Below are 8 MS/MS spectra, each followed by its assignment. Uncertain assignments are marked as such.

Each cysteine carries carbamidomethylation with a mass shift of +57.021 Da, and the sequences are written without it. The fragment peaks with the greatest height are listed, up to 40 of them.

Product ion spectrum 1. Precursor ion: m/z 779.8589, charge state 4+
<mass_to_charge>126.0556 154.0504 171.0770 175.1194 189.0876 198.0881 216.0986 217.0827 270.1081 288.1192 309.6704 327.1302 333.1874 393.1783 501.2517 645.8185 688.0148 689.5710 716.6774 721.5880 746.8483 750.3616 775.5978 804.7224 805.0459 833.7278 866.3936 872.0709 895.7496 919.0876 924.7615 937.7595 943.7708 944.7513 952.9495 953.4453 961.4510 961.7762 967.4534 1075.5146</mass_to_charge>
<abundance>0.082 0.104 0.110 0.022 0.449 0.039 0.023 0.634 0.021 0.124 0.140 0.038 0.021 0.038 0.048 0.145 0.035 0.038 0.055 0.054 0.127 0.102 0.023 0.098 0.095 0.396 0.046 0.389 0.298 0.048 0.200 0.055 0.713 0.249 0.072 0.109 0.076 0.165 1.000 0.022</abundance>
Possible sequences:
1. SEAGSADSYTSRPSLDSDVSLEEDRESAR: 0.99
Theoretical neutral mass: 3115.3814 Da
Species: Homo sapiens
Peak assignments: y27+++ 967.45, y26+++ 943.77, b2 217.08, a2 189.09, y22+++ 833.73, y23+++ 872.07, y24+++ 895.75, y25+++ 924.76, y11++ 645.82, y5++ 309.67, y13++ 746.85, b3 288.12, y17++ isotope 953.45, y20+++ 750.36, y21+++ 804.72, y17++ 952.95, y19+++ 716.68, int. AGS-H2O 198.09, b4-H2O 327.13, int. AGS 216.10, precursor-NH3++++ 775.60, y1 175.12, y3 333.19, b3-H2O 270.11

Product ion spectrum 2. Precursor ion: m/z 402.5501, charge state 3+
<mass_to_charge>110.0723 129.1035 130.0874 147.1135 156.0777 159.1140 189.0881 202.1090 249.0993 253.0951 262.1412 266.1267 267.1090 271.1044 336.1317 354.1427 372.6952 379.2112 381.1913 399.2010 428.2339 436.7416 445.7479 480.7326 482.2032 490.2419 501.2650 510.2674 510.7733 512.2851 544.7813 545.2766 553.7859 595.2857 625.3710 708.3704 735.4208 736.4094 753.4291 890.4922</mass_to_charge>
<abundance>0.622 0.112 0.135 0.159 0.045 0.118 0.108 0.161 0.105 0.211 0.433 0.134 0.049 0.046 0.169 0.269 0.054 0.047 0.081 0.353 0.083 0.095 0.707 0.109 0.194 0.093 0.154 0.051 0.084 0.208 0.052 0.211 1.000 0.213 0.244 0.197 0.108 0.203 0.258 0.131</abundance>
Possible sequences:
1. VSEHQLLHDK: 0.99
Theoretical neutral mass: 1204.6200 Da
Species: Homo sapiens
Peak assignments: y9++ 553.79, y7++ 445.75, Imm-H 110.07, y2 262.14, y3 399.20, int. SEH 354.14, y6 753.43, y5 625.37, y9-NH3++ 545.28, int. HD 253.10, y4 512.29, y6-NH3 736.41, int. SEHQ 482.20, int. SEH-H2O 336.13, y1 147.11, y8-H2O++ 501.27, y1-NH3 130.09, int. HQ 266.13, y7 890.49, a2 159.11, y1-H2O 129.10, y6-H2O 735.42, int. EH-H2O 249.10, y7-H2O++ 436.74, y3-H2O 381.19, y9-H2O++ 544.78, y8++ 510.27, int. EH 267.11, int. HQL 379.21

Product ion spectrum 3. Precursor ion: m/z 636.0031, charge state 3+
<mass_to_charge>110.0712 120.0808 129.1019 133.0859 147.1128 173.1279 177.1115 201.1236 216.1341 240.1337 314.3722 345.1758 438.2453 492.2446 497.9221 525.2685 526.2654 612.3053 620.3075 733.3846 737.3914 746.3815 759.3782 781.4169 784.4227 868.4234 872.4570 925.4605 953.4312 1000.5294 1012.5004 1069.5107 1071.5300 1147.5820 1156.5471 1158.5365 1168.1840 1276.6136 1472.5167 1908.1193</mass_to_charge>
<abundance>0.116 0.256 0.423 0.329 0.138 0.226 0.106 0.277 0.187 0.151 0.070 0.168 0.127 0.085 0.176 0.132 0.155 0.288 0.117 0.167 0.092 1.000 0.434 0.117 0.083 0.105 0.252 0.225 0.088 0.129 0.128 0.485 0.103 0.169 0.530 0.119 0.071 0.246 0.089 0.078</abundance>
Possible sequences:
1. (carb)-KDKSKEFQLFSSPHGK: 0.90
Theoretical neutral mass: 1904.9745 Da
Species: Homo sapiens
Peak assignments: y13++ 746.38, y7 759.38, y1-H2O 129.10, y6 612.31, Imm-F 120.08, y8 872.46, y11 1276.61, int. KS 216.13, y13+++ 497.92, y10 1147.58, int. SKE 345.18, y1 147.11, y5 525.27, y9 1000.53, y4 438.25, Imm-H 110.07, y13-H2O++ 737.39, y9-NH3++ 492.24

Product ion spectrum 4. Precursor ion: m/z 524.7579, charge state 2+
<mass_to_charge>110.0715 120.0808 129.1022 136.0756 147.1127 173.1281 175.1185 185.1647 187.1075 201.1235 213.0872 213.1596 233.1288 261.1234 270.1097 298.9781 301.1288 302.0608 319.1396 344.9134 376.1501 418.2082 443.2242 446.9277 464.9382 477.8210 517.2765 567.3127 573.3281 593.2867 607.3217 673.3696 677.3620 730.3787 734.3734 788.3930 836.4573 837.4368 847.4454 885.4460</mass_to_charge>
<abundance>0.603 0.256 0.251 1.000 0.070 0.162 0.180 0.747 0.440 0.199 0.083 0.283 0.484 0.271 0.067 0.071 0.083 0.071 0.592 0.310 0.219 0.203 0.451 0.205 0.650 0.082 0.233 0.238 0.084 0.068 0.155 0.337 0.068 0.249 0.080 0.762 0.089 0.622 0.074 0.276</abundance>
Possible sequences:
1. YPN(deam)GVVVHY: 0.99
Theoretical neutral mass: 1047.5025 Da
Species: Homo sapiens
Peak assignments: Imm-Y 136.08, y7 788.39, Imm-H 110.07, y2 319.14, a2 233.13, y8++ 443.22, y6 673.37, y8 885.45, b2 261.12, b7 730.38, int. PN(deam)GVVV 567.31, y4 517.28, b3 376.15, y3 418.21, y2-H2O 301.13, int. PN(deam) 213.09, int. PN(deam)G 270.11

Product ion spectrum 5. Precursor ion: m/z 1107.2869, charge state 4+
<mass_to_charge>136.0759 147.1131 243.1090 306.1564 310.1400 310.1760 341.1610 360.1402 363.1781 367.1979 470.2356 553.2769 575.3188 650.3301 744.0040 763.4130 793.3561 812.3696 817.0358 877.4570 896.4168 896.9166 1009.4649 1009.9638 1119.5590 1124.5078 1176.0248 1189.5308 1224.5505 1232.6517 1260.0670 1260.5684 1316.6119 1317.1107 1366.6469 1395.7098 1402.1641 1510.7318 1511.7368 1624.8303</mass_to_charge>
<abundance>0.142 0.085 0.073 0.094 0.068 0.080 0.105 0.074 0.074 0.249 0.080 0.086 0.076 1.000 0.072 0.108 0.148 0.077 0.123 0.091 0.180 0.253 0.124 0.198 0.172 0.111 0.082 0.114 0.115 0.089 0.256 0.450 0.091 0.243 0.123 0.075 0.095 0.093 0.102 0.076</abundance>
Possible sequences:
1. APHGPGLIYRQPNCDDPETEEAALVAIDYINQNLPWGYK via the M+1 peak: 0.90
Theoretical neutral mass: 4424.1172 Da
Species: Homo sapiens
Peak assignments: y5 650.33, b23++ isotope 1260.57, b23++ 1260.07, b16++ isotope 896.92, y3 367.20, b24++ isotope 1317.11, b18++ isotope 1009.96, b16++ 896.42, y9 1119.56, Imm-Y 136.08, b18++ 1009.46, y24-NH3++ 1366.65, b22++ 1224.55, b20++ 1124.51, y6 763.41, int. PWG 341.16, y12 isotope 1511.74, b3 306.16, y12 1510.73, b24++ 1316.61, y7 877.46, y10 1232.65, y4 553.28, y1 147.11, y2 310.18, int. INQN 470.24, y11 1395.71, int. ETE 360.14, b4 363.18, int. NQ 243.11

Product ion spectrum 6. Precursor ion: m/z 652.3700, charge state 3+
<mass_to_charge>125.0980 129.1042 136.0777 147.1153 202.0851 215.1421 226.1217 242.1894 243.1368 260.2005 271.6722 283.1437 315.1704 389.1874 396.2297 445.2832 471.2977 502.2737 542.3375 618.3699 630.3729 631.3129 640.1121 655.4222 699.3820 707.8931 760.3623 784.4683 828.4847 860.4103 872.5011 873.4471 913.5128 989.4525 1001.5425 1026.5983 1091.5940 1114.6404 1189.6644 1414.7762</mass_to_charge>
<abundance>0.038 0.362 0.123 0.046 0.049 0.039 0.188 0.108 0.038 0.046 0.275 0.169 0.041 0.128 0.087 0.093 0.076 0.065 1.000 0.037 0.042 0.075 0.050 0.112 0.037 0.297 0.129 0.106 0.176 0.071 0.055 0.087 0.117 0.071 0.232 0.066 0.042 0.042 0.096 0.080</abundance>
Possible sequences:
1. (ac)-EKLKPQYLEELPGQLK: 0.99
Theoretical neutral mass: 1954.0775 Da
Species: Homo sapiens
Peak assignments: y5 542.34, y1-H2O 129.10, y12++ 707.89, y5++ 271.67, int. PQ 226.12, y14++ 828.48, int. PGQ 283.14, int. PQYLEE 760.36, int. PQY 389.19, Imm-Y 136.08, y8 913.51, y6 655.42, y2-H2O 242.19, y7 784.47, y10 1189.66, y4 445.28, int. LPGQ 396.23, y12 1414.78, y9 1026.60, int. PQYL 502.27, y1 147.12, y2 260.20, int. LE-CO 215.14, int. LE 243.14, y12-NH3++ 699.38

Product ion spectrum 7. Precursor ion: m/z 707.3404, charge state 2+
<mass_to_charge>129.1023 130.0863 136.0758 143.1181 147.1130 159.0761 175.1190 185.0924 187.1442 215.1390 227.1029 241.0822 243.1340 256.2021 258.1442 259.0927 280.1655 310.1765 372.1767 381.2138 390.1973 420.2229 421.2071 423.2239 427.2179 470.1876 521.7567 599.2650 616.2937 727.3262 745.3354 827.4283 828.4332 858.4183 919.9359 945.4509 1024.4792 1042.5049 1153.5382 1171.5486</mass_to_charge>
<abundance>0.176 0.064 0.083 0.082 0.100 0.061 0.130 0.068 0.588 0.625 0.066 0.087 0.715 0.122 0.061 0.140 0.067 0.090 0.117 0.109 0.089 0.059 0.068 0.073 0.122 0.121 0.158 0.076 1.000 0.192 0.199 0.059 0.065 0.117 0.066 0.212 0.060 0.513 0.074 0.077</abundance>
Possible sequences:
1. IEEPSLEPENEK: 0.99
Theoretical neutral mass: 1412.6671 Da
Species: Homo sapiens
Peak assignments: y5 616.29, b2 243.13, a2 215.14, y9 1042.50, y8 945.45, y6 745.34, y6-H2O 727.33, y1-H2O 129.10, y9++ 521.76, int. EE 259.09, int. EPSL 427.22, int. EPEN 470.19, y7 858.42, b3 372.18, y1 147.11, y3 390.20, int. EE-H2O 241.08, y10 1171.55, y5-NH3 599.27, y10-H2O 1153.54, int. PS 185.09, int. EP 227.10, y1-NH3 130.09, y2-H2O 258.14, b9 1024.48

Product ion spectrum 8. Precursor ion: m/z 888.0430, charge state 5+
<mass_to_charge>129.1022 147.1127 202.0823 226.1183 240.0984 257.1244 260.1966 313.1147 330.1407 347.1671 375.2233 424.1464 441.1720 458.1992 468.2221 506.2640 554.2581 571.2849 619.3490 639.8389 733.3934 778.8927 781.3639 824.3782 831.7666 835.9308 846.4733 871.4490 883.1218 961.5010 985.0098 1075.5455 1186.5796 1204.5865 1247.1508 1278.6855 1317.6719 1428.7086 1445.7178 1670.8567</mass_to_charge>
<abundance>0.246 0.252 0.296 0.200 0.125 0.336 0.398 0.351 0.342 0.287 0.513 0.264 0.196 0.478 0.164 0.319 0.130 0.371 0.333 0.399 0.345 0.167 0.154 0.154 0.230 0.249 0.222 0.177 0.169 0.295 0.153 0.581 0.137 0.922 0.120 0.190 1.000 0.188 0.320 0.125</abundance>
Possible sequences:
1. (carb)-QDFQEELDLMKMREEVITLIRSNQQLENDLNLMDIK via the M+1 peak: 0.30
2. (carb)-QDFQEELDLMKMREEVITLIRSN(deam)QQLENDLNLMDIK: 0.20
3. (carb)-QDFQ(deam)EELDLMKMREEVITLIRSNQQLENDLNLMDIK: 0.15
4. (carb)-Q(deam)DFQEELDLMKMREEVITLIRSNQQLENDLNLMDIK: 0.10
Peak assignments (best match): y11 1317.67, y10 1204.59, y9 1075.55, y3 375.22, int. SNQQ 458.20, y2 260.20, y6 733.39, int. SNQ 330.14, int. QQ 257.12, y5 619.35, y12 1445.72, y4 506.26, int. SN 202.08, y8 961.50, y1 147.11, y1-H2O 129.10, y7 846.47, y12-NH3 1428.71, y10-H2O 1186.58

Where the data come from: The sample was taken from Homo sapiens. Fragmentation was done with HCD.